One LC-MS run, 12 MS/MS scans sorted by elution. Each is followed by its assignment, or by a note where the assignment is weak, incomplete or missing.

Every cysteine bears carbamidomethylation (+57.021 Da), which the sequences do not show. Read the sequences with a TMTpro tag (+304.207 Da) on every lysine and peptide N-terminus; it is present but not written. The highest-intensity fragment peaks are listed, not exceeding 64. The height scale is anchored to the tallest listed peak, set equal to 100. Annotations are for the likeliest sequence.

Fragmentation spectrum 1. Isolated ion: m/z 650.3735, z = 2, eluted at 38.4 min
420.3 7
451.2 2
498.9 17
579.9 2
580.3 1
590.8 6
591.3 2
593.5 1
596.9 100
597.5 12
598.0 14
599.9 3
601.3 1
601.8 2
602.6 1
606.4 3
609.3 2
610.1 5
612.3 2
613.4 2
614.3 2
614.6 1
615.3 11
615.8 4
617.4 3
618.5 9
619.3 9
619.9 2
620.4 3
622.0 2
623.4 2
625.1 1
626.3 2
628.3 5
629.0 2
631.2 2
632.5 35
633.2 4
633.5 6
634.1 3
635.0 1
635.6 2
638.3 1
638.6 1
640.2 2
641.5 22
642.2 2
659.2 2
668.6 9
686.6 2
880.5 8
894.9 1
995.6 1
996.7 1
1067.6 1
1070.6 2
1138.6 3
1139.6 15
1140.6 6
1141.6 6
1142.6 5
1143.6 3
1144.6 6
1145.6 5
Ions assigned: nothing assigned
Peptide call: unidentified

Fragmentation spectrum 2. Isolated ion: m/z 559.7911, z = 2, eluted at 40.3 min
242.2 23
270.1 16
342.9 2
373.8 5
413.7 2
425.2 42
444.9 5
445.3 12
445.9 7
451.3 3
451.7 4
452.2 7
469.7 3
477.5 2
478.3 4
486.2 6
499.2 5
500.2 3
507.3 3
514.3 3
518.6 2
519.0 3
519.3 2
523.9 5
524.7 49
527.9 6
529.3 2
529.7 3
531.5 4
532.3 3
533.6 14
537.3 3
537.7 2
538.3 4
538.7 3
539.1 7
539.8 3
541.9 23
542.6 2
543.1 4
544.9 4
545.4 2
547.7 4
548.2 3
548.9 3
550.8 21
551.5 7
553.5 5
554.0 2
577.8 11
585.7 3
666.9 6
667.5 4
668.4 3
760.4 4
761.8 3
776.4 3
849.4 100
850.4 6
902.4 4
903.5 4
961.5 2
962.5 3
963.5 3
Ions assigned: nothing assigned
Peptide call: no reliable match

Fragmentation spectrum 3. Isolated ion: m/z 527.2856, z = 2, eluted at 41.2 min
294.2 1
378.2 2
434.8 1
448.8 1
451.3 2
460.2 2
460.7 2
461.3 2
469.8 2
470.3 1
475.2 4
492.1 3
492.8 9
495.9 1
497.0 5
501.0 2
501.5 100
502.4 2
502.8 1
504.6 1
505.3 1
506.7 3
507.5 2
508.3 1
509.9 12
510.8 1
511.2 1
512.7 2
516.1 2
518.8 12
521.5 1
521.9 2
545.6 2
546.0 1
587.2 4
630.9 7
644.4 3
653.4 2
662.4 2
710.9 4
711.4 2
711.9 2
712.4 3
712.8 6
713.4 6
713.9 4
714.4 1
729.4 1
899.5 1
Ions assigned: nothing assigned
Peptide call: not identified

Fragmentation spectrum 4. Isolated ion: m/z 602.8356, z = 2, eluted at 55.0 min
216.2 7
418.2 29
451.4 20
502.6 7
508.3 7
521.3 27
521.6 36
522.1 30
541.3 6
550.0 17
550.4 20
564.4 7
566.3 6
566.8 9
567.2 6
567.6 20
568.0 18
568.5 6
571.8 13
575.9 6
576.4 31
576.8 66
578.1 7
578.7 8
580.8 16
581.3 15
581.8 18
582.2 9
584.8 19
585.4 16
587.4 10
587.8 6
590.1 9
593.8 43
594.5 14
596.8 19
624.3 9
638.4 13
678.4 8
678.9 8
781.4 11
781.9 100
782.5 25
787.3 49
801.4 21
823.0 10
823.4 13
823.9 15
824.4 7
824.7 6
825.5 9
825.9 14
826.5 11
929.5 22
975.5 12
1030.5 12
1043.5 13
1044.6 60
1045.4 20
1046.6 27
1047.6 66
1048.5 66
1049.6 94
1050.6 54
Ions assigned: 418.2 b1, 564.4 b2-NH3, 581.3 b2, 593.8 precursor-H2O 2+, 624.3 y5, 638.4 b3, 787.3 y6, 801.4 b4, 929.5 b5, 1030.5 b6
Peptide call: LYGYQTR
Est. probability: 90%
Alternatives: -
Intensity explained: 16%
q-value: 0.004
Organism: Streptomyces formicae

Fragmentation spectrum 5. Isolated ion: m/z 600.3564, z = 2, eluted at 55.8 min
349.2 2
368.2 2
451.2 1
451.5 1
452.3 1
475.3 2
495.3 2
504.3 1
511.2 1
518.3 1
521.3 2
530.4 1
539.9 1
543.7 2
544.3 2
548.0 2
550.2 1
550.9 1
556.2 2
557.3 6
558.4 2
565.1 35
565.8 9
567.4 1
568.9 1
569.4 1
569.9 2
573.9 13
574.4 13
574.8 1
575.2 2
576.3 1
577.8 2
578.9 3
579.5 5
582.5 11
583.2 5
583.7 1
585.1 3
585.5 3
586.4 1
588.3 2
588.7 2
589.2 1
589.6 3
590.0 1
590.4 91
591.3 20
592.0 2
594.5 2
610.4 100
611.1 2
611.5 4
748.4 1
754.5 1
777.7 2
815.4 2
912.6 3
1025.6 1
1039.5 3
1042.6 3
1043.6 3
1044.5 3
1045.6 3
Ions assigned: 495.3 y4-H2O, 590.4 b3, 610.4 y5, 912.6 b6
Peptide call: GIDPQPLR
Est. probability: 35%
Alternatives: -

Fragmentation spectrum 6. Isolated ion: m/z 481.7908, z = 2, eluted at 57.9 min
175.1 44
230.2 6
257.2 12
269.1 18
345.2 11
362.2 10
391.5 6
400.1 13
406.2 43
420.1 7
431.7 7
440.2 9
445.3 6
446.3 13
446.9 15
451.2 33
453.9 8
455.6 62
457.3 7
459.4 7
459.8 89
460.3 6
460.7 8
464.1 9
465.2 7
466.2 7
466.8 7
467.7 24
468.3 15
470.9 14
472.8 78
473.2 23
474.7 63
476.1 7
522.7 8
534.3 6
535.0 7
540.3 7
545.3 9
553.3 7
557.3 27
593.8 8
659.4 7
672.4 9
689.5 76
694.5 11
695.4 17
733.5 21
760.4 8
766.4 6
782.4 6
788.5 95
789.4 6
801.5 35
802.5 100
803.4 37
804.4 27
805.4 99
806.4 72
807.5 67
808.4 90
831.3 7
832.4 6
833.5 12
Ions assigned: nothing assigned
Peptide call: unknown

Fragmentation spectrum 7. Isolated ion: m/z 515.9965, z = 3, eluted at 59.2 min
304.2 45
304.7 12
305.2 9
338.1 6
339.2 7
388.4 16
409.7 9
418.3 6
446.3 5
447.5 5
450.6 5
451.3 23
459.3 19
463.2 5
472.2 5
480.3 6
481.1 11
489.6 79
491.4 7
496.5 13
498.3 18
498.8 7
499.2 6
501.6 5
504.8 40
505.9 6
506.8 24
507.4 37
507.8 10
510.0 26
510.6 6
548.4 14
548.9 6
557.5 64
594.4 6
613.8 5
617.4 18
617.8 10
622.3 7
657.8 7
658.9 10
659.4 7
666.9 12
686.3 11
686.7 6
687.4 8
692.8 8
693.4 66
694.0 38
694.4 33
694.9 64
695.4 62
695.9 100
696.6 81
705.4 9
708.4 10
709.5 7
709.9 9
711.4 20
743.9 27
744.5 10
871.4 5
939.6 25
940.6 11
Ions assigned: nothing assigned
Peptide call: unknown

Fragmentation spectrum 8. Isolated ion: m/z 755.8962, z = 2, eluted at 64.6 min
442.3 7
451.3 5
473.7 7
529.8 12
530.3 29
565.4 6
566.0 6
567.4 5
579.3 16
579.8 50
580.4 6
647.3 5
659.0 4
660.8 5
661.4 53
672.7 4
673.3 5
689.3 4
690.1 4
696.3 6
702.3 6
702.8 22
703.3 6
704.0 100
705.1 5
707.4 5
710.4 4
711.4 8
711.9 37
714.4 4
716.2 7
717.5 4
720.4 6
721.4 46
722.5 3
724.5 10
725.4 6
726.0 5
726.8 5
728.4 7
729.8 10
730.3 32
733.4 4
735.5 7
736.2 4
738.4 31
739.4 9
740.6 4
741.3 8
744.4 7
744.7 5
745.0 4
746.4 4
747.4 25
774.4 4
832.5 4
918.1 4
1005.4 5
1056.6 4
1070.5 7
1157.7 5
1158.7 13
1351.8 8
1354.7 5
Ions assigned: nothing assigned
Peptide call: no peptide assigned

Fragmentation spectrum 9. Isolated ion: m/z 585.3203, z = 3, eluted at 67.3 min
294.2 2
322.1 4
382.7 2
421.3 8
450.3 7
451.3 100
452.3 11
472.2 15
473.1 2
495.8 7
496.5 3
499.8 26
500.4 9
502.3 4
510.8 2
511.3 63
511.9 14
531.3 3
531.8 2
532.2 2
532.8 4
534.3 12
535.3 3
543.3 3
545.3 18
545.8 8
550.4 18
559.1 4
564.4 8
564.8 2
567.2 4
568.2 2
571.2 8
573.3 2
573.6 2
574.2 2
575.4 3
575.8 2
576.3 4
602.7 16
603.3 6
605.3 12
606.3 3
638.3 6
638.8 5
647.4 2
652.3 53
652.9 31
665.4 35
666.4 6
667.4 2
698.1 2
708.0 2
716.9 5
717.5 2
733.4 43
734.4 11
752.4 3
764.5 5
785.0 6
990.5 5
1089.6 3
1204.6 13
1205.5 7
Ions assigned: nothing assigned
Peptide call: not identified

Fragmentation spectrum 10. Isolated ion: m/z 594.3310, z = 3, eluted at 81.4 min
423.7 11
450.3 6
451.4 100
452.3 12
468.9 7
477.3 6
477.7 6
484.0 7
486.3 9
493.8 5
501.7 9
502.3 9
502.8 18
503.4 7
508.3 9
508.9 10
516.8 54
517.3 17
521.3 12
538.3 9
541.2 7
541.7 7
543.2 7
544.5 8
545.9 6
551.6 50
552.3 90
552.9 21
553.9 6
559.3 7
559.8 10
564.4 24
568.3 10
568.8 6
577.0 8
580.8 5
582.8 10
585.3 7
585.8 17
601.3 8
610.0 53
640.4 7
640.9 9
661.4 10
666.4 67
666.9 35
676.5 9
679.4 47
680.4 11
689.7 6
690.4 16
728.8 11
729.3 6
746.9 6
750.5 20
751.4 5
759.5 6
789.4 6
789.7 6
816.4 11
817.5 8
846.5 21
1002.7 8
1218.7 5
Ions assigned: nothing assigned
Peptide call: unidentified

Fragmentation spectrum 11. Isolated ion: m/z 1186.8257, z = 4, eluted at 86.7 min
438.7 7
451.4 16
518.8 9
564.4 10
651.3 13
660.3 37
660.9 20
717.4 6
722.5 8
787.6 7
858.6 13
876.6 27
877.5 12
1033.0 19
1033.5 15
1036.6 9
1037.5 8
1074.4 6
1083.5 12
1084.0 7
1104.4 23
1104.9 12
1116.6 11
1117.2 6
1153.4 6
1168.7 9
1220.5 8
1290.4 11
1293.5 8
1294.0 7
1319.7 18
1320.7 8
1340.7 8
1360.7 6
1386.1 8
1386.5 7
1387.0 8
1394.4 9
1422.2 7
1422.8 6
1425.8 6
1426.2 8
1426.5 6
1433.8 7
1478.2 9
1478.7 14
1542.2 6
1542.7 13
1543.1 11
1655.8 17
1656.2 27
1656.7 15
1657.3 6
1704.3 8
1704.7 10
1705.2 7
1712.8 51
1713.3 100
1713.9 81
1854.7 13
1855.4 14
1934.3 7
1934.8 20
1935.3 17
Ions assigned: nothing assigned
Peptide call: none found

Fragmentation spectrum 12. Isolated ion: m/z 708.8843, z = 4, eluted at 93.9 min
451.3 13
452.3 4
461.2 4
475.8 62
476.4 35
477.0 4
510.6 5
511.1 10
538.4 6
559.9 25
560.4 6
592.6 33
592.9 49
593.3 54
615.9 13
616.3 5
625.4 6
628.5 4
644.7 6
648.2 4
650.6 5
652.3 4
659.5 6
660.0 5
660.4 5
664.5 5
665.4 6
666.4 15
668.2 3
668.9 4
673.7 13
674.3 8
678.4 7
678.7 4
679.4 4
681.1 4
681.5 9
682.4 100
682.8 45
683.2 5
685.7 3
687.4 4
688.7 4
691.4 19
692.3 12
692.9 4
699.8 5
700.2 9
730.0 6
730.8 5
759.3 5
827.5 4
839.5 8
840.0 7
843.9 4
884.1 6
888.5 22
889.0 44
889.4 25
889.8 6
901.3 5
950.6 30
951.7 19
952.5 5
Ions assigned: nothing assigned
Peptide call: not identified

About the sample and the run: The origin of the sample is Streptomyces formicae. Experimental condition: material: whole-cell biomass; medium: SFM agar; time: 5 days growth. The digesting enzyme was trypsin. Which instrument and fragmentation? Orbitrap Eclipse and CID. Low-resolution MS/MS; allow 0.5 m/z on fragment masses.